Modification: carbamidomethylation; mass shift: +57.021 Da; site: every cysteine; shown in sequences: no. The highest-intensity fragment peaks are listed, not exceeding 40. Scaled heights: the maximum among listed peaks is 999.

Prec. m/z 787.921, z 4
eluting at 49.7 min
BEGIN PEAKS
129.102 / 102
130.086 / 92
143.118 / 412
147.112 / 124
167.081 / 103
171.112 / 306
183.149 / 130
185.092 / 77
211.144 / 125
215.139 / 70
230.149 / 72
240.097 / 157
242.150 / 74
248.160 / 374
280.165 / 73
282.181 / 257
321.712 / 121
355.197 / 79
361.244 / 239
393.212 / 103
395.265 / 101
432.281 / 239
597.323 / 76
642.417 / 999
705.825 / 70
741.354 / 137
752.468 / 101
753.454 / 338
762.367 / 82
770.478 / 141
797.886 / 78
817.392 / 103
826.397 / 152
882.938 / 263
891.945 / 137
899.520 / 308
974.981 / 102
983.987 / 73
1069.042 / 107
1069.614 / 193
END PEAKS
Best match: AVAPTM(ox)SLHGSHLYTSLPSLGLEQPLALTK
Certainty: 0.90
PTMs: oxidation on M6 | Theoretical neutral mass: 3147.6638 Da | Species: Homo sapiens
Peak labels: 642.417 [y6]; 143.118 [a2]; 248.160 [y2]; 753.454 [y7-NH3]; 899.520 [y8]; 171.112 [b2]; 882.938 [b17-H2O++]; 282.181 [int PLA]; 432.281 [y4]; 361.244 [y3]; 1069.614 [y10]; 826.397 [b16-H2O++]; 770.478 [y7]; 891.945 [b17++]; 183.149 [int LP-CO]; 211.144 [int LP]; 147.112 [y1]; 321.712 [y6++]; 1069.042 [b21++]; 167.081 [int PS-H2O]; 129.102 [y1-H2O]; 974.981 [b19-H2O++]; 752.468 [y7-H2O]; 395.265 [int PLAL]; 130.086 [y1-NH3]; 355.197 [int PSLG]; 185.092 [int PS]; 597.323 [int PSLGLE]; 242.150 [b3]; 983.987 [b19++]; 230.149 [y2-H2O]; 215.139 [int LT]

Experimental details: The sample was taken from Homo sapiens. The proteins had been digested by trypsin. Fragmentation | HCD.